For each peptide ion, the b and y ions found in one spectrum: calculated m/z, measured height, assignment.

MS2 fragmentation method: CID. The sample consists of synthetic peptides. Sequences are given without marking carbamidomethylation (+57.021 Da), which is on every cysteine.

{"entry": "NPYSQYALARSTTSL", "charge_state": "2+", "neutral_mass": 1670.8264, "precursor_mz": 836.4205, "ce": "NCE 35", "mass": [735.400, 664.362, 753.320, 919.521, 1164.580, 848.484, 1297.675, 1082.584, 1008.479, 779.399, 727.357, 937.441, 770.873, 1352.659, 1210.643, 1251.612, 730.873, 824.357, 375.166, 508.261, 582.793, 676.833, 320.182, 590.257, 1453.707, 462.198, 626.309, 1460.738, 421.229, 541.796, 605.825, 649.341], "intensity": [1.00, 0.94, 0.72, 0.71, 0.68, 0.56, 0.55, 0.50, 0.45, 0.40, 0.38, 0.38, 0.36, 0.36, 0.23, 0.20, 0.18, 0.17, 0.13, 0.12, 0.11, 0.11, 0.09, 0.09, 0.09, 0.08, 0.07, 0.06, 0.03, 0.02, 0.02, 0.02], "label": ["y(7)", "y(6)", "b(6)", "y(9)", "b(10)", "y(8)", "y(12)", "y(10)", "b(9)", "y(14)++", "b(13)++", "b(8)", "b(14)++", "b(12)", "y(11)", "b(11)", "y(13)++", "b(7)", "b(3)", "y(5)", "b(10)++", "b(12)++", "y(3)", "b(5)", "b(13)", "b(4)", "b(11)++", "y(13)", "y(4)", "y(10)++", "y(11)++", "y(12)++"]}

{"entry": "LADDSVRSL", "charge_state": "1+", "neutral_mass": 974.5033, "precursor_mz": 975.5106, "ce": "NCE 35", "mass": [676.362, 561.336, 862.427, 757.384, 791.389, 844.416, 474.303, 502.214, 300.155, 415.182, 375.235], "intensity": [1.00, 0.95, 0.41, 0.29, 0.13, 0.10, 0.04, 0.03, 0.02, 0.02, 0.01], "label": ["y(6)", "y(5)", "y(8)", "b(7)", "y(7)", "b(8)", "y(4)", "b(5)", "b(3)", "b(4)", "y(3)"]}

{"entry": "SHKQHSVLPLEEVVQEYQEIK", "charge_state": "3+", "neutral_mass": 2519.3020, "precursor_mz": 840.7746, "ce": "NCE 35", "mass": [792.431, 1187.605, 742.896, 809.404, 937.463, 1036.531, 693.362, 1066.542, 1131.063, 802.414, 804.411, 1002.513, 920.981, 680.361, 856.460, 917.495, 1135.599, 628.841, 858.956, 705.343, 517.298, 564.320, 618.311, 518.769, 1084.565, 1264.642, 353.193, 389.239, 481.252, 697.346, 1148.613, 1393.685, 459.251, 753.888, 1014.548, 1020.536, 1506.769, 340.684, 405.206, 469.235, 568.303, 1127.632, 908.491, 1603.821, 260.197, 309.659, 402.709, 507.778, 1217.142, 1256.675, 1385.717], "intensity": [1.00, 0.93, 0.92, 0.52, 0.51, 0.49, 0.42, 0.42, 0.39, 0.38, 0.35, 0.34, 0.33, 0.30, 0.26, 0.26, 0.21, 0.16, 0.14, 0.12, 0.09, 0.09, 0.08, 0.07, 0.07, 0.07, 0.06, 0.06, 0.06, 0.06, 0.06, 0.06, 0.05, 0.05, 0.05, 0.05, 0.05, 0.04, 0.04, 0.04, 0.04, 0.04, 0.03, 0.03, 0.02, 0.02, 0.02, 0.02, 0.02, 0.02, 0.01], "label": ["b(14)++", "b(20)++", "b(13)++", "y(6)", "y(7)", "y(8)", "b(12)++", "b(18)++", "b(19)++", "y(13)++", "b(7)", "b(17)++", "b(16)++", "y(5)", "b(15)++", "b(8)", "y(9)", "b(11)++", "y(14)++", "b(6)", "y(4)", "b(10)++", "b(5)", "y(8)++", "y(18)++", "y(10)", "b(3)", "y(3)", "b(4)", "y(11)++", "y(19)++", "y(11)", "b(8)++", "y(12)++", "b(9)", "y(17)++", "y(12)", "y(5)++", "y(6)++", "y(7)++", "y(9)++", "b(10)", "y(15)++", "y(13)", "y(2)", "b(5)++", "b(7)++", "b(9)++", "y(20)++", "b(11)", "b(12)"]}

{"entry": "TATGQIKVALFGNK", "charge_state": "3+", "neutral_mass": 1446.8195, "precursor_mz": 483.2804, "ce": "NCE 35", "mass": [638.375, 465.246, 587.851, 173.092, 578.330, 318.177, 673.893, 374.721, 435.756, 649.367, 438.769, 565.832, 748.435], "intensity": [1.00, 0.07, 0.07, 0.06, 0.05, 0.03, 0.03, 0.02, 0.02, 0.02, 0.01, 0.01, 0.01], "label": ["y(12)++", "y(4)", "y(11)++", "b(2)", "y(5)", "y(3)", "y(13)++", "y(7)++", "b(9)++", "y(6)", "y(8)++", "b(11)++", "y(7)"]}

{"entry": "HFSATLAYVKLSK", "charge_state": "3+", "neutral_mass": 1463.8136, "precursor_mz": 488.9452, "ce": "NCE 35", "mass": [664.385, 737.456, 657.336, 461.292, 728.373, 590.850, 404.750, 574.392, 369.231, 544.251, 808.493, 475.324, 446.222, 285.135, 659.861, 559.803, 616.345, 329.171, 347.229, 891.436, 234.145, 364.690, 287.700, 443.204, 547.334, 147.113, 990.504, 511.816, 186.587, 272.629, 921.577, 372.167, 495.756], "intensity": [1.00, 0.79, 0.78, 0.64, 0.58, 0.57, 0.54, 0.54, 0.49, 0.47, 0.45, 0.43, 0.36, 0.26, 0.24, 0.21, 0.21, 0.20, 0.18, 0.13, 0.12, 0.12, 0.11, 0.09, 0.09, 0.08, 0.08, 0.07, 0.04, 0.04, 0.04, 0.03, 0.01], "label": ["y(12)++", "y(6)", "b(6)", "y(8)++", "b(7)", "y(11)++", "y(7)++", "y(5)", "y(6)++", "b(5)", "y(7)", "y(4)", "b(8)++", "b(2)", "b(12)++", "b(10)++", "b(11)++", "b(6)++", "y(3)", "b(8)", "y(2)", "b(7)++", "y(5)++", "b(4)", "y(10)++", "y(1)", "b(9)", "y(9)++", "b(3)++", "b(5)++", "y(8)", "b(3)", "b(9)++"]}

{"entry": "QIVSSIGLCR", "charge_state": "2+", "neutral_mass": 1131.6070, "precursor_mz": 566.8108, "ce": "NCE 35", "mass": [505.255, 792.403, 891.472, 335.150, 618.339, 705.371, 446.239, 242.150, 448.234, 341.218, 628.366], "intensity": [1.00, 0.55, 0.41, 0.23, 0.18, 0.18, 0.14, 0.09, 0.09, 0.05, 0.05], "label": ["y(4)", "y(7)", "y(8)", "y(2)", "y(5)", "y(6)", "y(8)++", "b(2)", "y(3)", "b(3)", "b(6)"]}

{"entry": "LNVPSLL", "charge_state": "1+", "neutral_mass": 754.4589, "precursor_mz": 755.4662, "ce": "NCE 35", "mass": [429.271, 624.372, 528.339, 245.186, 511.287, 327.203], "intensity": [1.00, 0.56, 0.16, 0.03, 0.02, 0.01], "label": ["y(4)", "b(6)", "y(5)", "y(2)", "b(5)", "b(3)"]}

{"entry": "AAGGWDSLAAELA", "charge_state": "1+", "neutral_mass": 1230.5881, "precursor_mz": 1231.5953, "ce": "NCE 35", "mass": [1142.548, 1029.464, 900.421, 829.384, 758.347, 558.231, 1089.521, 587.340, 674.372, 975.478], "intensity": [1.00, 0.58, 0.17, 0.15, 0.10, 0.03, 0.03, 0.01, 0.01, 0.01], "label": ["b(12)", "b(11)", "b(10)", "b(9)", "b(8)", "b(6)", "y(11)", "y(6)", "y(7)", "y(9)"]}

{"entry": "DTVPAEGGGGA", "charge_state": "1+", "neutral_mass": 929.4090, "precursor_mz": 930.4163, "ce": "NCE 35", "mass": [615.273, 784.347, 841.369, 613.283, 714.342, 447.183, 727.326, 670.304, 413.203, 815.389], "intensity": [1.00, 0.10, 0.09, 0.06, 0.06, 0.04, 0.04, 0.02, 0.01, 0.01], "label": ["y(8)", "b(9)", "b(10)", "b(6)", "y(9)", "y(6)", "b(8)", "b(7)", "b(4)", "y(10)"]}